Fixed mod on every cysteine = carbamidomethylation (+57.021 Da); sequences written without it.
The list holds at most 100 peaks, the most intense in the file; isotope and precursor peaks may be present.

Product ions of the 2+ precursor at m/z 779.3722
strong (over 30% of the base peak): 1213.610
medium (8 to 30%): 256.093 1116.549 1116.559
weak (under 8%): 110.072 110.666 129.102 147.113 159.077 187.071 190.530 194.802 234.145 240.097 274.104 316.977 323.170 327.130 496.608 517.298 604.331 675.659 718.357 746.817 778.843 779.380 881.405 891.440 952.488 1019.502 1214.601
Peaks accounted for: y1-H2O = 129.102, y1 = 147.113, a2 = 159.077, b2 = 187.071, y2 = 234.145, b3-H2O = 256.093, b3 = 274.104, internal PPQ = 323.170, b4-H2O = 327.130, y5 = 517.298, y6 = 604.331, y9 = 891.440, y10 = 1019.502, y11 = 1116.549, y12 = 1213.610
Top candidate: DASAPPQSAESPSVSK - near certain
Chemical formula: C64H104N18O27; Calculated mass: 1556.7318 Da; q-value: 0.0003; Protein: Phospholipid/glycerol acyltransferase domain-containing protein (SMACR_07913, A0A8S8ZN72); Location: 33-48; Taxon: Sordaria macrospora; Order taken from the database: D1-A2, S8-E10, P12-V14

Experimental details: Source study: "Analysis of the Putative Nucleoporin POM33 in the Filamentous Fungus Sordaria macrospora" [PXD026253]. The sample was obtained from Sordaria macrospora. Recorded for this sample: material: mycelium; medium: biomalt maize medium (BMM), liquid; time: 3 days growth; extract: anti-TagRFP-T pulldown, in-gel tryptic digest. Proteolytic enzyme: trypsin. The measurements were made on Q Exactive HF. Fragment peaks have been charge-reduced to 1+ wherever their charge could be determined.